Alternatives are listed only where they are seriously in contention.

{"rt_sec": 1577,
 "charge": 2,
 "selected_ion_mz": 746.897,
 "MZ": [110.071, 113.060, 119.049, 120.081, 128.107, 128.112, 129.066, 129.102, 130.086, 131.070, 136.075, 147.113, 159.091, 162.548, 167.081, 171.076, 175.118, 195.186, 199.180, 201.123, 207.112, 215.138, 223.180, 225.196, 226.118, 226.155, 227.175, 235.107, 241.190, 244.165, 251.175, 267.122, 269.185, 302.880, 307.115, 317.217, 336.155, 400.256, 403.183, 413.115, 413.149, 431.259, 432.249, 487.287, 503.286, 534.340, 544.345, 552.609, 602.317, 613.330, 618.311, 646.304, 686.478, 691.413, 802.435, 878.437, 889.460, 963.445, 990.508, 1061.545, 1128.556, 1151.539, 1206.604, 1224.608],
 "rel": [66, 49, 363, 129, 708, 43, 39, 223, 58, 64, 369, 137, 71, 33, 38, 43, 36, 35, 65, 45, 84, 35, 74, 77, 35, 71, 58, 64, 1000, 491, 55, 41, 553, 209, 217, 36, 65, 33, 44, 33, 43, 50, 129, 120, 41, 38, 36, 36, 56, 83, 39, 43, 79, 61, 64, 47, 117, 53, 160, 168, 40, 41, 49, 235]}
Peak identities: a1 at 128.107, y1-H2O at 129.102, y1-NH3 at 130.086, Y immonium at 136.075, y1 at 147.113, SL internal at 201.123, YA-CO internal at 207.112, y2-H2O at 226.155, YA internal at 235.107, a2 at 241.190, y2 at 244.165, b2-H2O at 251.175, b2 at 269.185, YAT internal at 336.155, y4 at 400.256, SSLD internal at 403.183, b3 at 432.249, y5 at 487.287, b4 at 503.286, y6 at 602.317, y8 at 802.435, y9 at 889.460, y10 at 990.508, y11 at 1061.545, y12-H2O at 1206.604, y12 at 1224.608
Proposed sequence: (+42.01)-LIYATSSLDSGVPK (confidence 80%); or something else (confidence 20%)
Observed mass: 1491.779 Da

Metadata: The material is from Mus musculus. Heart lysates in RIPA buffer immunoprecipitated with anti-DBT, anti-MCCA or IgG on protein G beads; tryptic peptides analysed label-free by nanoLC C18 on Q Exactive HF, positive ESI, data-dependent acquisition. The sample: genotype: wild type; treatment: IgG control pull-down. For digestion, trypsin was used. Dissociation method: HCD.